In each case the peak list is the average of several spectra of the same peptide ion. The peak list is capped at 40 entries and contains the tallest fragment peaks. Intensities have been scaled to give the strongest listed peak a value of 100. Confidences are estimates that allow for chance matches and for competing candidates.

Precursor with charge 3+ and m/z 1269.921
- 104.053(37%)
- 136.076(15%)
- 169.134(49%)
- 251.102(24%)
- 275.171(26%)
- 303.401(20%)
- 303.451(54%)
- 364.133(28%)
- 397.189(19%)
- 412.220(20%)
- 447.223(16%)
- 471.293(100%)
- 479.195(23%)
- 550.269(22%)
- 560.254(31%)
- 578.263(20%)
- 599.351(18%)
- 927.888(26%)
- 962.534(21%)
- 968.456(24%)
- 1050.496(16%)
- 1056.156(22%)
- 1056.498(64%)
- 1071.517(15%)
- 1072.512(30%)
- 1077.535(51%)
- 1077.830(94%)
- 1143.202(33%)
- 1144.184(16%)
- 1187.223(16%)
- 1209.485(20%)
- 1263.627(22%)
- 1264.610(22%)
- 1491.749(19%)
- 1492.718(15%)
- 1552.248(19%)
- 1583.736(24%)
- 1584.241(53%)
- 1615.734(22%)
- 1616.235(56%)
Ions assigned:
| m/z | ion |
|---|---|
| 275.171 | y3 +GAK |
| 471.293 | y5 +PV |
| 599.351 | y6 +Q |
| 1491.749 | y13 |
| 1071.517 | y19²⁺ |
| 1615.734 | y29²⁺ |
| 251.102 | b2 +YS |
| 479.195 | b4 +MP |
| 578.263 | b5 +V |
| 1583.736 | y29-CH4SO²⁺ |
| 364.133 | b3-H2O |
| 560.254 | b5-H2O |
| 550.269 | a5 |
| 104.053 | immonium M |
| 136.076 | immonium Y |
| 1584.241 | y29-CH4SO²⁺+i |
| 1616.235 | y29²⁺+i |
Peptide call: YSMPVPM(+15.99)M(+15.99)NIINGGEHADNNVDIQEFM(+15.99)IQPVGAK
Confidence in the match: 0.90
Modified residues: oxidation on M7, oxidation on M8 and oxidation on M27 | Matched intensity: 44% | Cleavages seen: 8 of 33 | Stretches of unproven order: Y1-S2, M3-P4, P6-E15, H16-V21, D22-I28, P30-V31, G32-K34

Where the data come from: Source organism: Escherichia coli. Fragmentation was carried out by HCD.